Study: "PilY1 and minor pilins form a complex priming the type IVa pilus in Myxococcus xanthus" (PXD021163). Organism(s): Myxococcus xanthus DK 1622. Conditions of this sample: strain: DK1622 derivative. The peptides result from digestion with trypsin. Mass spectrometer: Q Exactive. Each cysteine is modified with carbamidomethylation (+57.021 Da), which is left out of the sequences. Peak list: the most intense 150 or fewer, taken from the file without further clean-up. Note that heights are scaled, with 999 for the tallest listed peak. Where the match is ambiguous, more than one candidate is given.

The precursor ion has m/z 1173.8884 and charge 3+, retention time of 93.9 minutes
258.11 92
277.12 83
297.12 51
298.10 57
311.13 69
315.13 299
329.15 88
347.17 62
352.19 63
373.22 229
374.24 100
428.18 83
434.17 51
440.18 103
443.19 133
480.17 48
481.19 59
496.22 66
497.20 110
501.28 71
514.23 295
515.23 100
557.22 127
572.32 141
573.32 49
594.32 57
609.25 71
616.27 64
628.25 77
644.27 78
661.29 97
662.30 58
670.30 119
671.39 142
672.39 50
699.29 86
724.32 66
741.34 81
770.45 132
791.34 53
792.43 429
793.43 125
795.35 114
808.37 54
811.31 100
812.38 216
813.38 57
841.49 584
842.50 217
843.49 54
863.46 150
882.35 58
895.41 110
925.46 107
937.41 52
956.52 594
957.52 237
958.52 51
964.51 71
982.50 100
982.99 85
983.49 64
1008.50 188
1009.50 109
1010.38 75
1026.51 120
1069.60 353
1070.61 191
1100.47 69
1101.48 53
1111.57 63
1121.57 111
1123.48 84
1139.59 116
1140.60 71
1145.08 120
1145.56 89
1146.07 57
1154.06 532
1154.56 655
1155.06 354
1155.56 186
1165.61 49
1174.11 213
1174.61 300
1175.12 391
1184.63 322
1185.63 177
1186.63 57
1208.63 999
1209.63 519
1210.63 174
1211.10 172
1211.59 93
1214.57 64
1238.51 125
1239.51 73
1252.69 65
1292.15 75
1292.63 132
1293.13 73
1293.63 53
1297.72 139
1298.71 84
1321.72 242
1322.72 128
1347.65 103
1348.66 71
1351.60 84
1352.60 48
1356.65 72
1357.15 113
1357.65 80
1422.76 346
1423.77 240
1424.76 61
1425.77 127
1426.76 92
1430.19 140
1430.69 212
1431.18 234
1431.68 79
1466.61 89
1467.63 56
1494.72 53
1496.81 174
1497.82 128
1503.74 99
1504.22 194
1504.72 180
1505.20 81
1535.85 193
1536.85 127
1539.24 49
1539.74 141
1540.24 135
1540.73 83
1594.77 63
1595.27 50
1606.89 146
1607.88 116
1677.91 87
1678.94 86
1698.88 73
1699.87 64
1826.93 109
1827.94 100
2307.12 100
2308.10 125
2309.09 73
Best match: NAEQAFFEYIPMDHGASDAGAIDIN(deam)AVVAQPTR, confident
Elemental formula: C154H231N41O52S | Calculated monoisotopic mass: 3518.6412 Da | Precursor error: +0.6 ppm | Cleavages seen: 23 of 32 | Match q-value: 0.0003 | Protein's organism: Myxococcus xanthus
Assignments: 1154.56 y23(2+) iso1 | 956.52 y9 | 841.49 y8 | 1154.06 y23(2+) | 1155.06 y23(2+) iso2 | 1069.60 y10 | 1184.63 y11 | 315.13 b3 | 514.23 b5 | 957.52 y9 iso1 | 1431.18 y27(2+) iso2 | 373.22 y3 | 842.50 y8 iso1 | 1430.69 y27(2+) iso1 | 1070.61 y10 iso1 | 1155.56 y23(2+) iso3 | 1185.63 y11 iso1 | 1496.81 y15 | 671.39 y6 | 1539.74 y29(2+) iso1 | 572.32 y5 | 1430.19 y27(2+) | 1297.72 y12 | 1540.24 y29(2+) iso2 | 443.19 b4 | 770.45 y7 | 1497.82 y15 iso1 | 1425.77 y14 | 1357.15 y26(2+) iso1 | 497.20 b5-NH3 | 1826.93 y19 | 440.18 internal FEY | 1347.65 y26-H2O(2+) | 515.23 b5 iso1 | 982.50 y20(2+) | 1827.94 y19 iso1 | 2307.12 y23 | 1503.74 y28(2+) | 661.29 b6 | 258.11 internal EQ | 1145.56 y23-NH3(2+) | 329.15 internal AEQ | 277.12 internal FE | 1540.73 y29(2+) iso3 | 1357.65 y26(2+) iso2 | 1431.68 y27(2+) iso3 | 644.27 b6-NH3 | 1292.15 y25(2+) | 1698.88 y17 | 1356.65 y26(2+) | 609.25 internal PMDHGA | 501.28 y4 | 1100.47 b9 | 311.13 internal AEQ-H2O | 496.22 b5-H2O | 1699.87 y17 iso1 | 1594.77 y30-NH3(2+) | 347.17 internal QAF | 481.19 internal PMDH | 662.30 b6 iso1 | 298.10 b3-NH3 | 1186.63 y11 iso2 | 808.37 b7 | 843.49 y8 iso2 | 1101.48 b9 iso1 | 1494.72 y28-H2O(2+) | 791.34 b7-NH3 | 937.41 b8 | 297.12 b3-H2O | 958.52 y9 iso2 | 1595.27 y30-NH3(2+) iso1 | 573.32 y5 iso1 | 1539.24 y29(2+)